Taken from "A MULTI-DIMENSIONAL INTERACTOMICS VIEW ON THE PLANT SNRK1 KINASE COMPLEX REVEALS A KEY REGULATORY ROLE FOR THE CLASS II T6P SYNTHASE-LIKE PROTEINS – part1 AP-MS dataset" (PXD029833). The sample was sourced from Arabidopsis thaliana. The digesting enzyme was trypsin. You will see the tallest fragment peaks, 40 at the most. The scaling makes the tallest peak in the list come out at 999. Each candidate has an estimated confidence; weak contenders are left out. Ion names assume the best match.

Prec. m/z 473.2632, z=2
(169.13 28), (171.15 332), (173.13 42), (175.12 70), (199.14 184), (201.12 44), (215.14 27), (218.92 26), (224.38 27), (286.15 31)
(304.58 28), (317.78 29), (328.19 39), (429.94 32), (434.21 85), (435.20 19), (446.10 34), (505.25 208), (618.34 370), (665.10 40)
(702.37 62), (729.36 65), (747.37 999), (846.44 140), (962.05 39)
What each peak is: y1 = 175.12, y3 = 434.21, y4 = 505.25, y5 = 618.34, y6 = 747.37, y7 = 846.44, b2 = 199.14, b3 = 328.19, y2-NH3 = 286.15, y6-H2O = 729.36, a2 = 171.15
Proposed peptide: VVELAMQR (99%)
Formula: C40H72N12O12S
Theoretical neutral mass: 944.5113 Da
Matched intensity: 84%
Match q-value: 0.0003
Neutral mass: 944.512 Da
Order taken from the database: M6-Q7